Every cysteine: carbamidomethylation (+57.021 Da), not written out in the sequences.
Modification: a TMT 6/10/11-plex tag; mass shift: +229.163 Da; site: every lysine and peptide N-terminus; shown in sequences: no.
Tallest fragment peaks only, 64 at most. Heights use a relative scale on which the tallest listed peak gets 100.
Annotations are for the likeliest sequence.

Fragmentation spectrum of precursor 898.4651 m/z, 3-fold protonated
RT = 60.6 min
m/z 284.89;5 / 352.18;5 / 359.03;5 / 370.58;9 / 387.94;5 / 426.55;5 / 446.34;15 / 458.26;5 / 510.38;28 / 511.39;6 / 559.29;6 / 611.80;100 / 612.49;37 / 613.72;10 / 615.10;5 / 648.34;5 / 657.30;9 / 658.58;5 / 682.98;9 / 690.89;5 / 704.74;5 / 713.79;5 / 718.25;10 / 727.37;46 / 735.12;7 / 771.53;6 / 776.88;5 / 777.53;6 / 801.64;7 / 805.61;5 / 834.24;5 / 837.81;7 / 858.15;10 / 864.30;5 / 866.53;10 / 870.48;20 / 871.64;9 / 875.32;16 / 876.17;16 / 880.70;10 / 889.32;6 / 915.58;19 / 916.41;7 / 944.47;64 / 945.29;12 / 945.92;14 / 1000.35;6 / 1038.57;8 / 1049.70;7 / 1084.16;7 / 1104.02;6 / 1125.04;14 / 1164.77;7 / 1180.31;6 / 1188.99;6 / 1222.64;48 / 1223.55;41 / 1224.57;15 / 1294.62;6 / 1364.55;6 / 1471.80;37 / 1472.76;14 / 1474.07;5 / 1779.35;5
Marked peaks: y4 (446.34); y8^2+ (458.26); y5 (559.29); y11^2+ (611.80); b12-18^2+ (648.34); b12^2+ (657.30); y6 (658.58); y13^2+ (690.89); b14-18^2+ or b5-18 (727.37); y17-18^2+ (866.53); y17^2+ (875.32); y8 (915.58); y8 13C (916.41); b8 (944.47); b8 13C (945.29); b21^2+ (1125.04); y11 (1222.64); y11 13C (1223.55); b14 (1471.80); b14 13C (1472.76)
Peptide call: EGVTEAGAPQGSSAPPLPCVLSPSR - fairly confident
PTMs: only the fixed ones; Bond coverage: 7 of 24; Measured neutral mass: 2692.373 Da; Residues whose order the peaks leave open: E1-A8, P9-S12, S13-A14, P15-L17, P18-C19, S22-R25

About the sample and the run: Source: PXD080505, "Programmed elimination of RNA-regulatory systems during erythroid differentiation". The study covers Homo sapiens and Mus musculus. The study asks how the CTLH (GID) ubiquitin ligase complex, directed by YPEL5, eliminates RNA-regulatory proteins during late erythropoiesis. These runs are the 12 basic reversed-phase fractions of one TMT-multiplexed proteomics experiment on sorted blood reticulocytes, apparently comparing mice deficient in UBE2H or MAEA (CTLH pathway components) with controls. Conditions of this sample: material: sorted blood reticulocytes; method: TMT multiplexed, SPS-MS3 with FAIMS; fraction: BPRP fraction 12. Proteins were digested with trypsin. MS2 fragmentation method: CID. Expect fragment mass errors of up to 0.5 m/z.